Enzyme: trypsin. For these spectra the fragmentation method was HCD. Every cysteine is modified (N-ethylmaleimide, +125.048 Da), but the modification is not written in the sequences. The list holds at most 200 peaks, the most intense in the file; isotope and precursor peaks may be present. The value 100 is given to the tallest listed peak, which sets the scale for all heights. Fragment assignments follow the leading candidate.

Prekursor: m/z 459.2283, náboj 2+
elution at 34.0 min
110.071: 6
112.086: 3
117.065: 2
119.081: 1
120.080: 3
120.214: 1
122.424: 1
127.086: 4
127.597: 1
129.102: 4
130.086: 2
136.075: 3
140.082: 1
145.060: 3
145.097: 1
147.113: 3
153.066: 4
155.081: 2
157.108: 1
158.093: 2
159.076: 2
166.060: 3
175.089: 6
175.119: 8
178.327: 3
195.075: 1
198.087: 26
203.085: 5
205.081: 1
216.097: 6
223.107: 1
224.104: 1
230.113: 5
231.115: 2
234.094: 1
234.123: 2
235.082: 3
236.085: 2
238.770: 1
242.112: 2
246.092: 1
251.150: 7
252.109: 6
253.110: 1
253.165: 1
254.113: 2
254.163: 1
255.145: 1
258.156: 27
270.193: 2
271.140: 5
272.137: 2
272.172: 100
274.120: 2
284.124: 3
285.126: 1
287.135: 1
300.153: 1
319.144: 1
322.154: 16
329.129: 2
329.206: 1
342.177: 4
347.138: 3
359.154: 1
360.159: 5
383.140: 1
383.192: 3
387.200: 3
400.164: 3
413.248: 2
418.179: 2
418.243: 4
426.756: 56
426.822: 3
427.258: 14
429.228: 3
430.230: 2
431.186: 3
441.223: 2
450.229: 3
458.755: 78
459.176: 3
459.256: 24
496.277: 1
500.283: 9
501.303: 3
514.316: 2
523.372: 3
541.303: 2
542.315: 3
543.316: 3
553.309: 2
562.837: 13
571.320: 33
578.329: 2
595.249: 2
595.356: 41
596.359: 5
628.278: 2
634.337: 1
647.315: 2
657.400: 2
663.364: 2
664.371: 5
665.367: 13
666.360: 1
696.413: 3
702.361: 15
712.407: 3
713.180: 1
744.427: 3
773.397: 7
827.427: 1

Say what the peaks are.
272.172 y2 | 571.320 y5 | 198.087 b3-H2O | 702.361 y6 | 500.283 y4 | 175.119 y1 | 773.397 y7 | 216.097 b3 | 400.164 b5-H2O | 347.138 b4 | 145.060 b2 | 112.086 R-NH3 immonium | 387.200 y3 | 418.179 b5 | 158.093 y1-NH3 | 628.278 b7-H2O | 553.309 y5-H2O | 274.120 int. AMA | 117.065 a2 | 329.129 b4-H2O | 254.163 y2-H2O | 319.144 a4 | 255.145 y2-NH3 | 157.108 y1-H2O | 300.153 int. ALD

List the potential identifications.
GSAMALDPR
Confidence: 99%
Not ruled out: none

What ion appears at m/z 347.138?
m/z: 347.138 | Ion: b4 | Description: the first 4 residues (GSAM), charge 1+

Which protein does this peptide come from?
DNA repair protein RAD14 (Rt10032_c07g3259, A0A511KFV5, Rhodotorula toruloides), residues 616 to 624 (other genes whose proteins hold it: 2).

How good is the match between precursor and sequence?
Referenced to the computed m/z of 459.2291, the error is -1.7 ppm.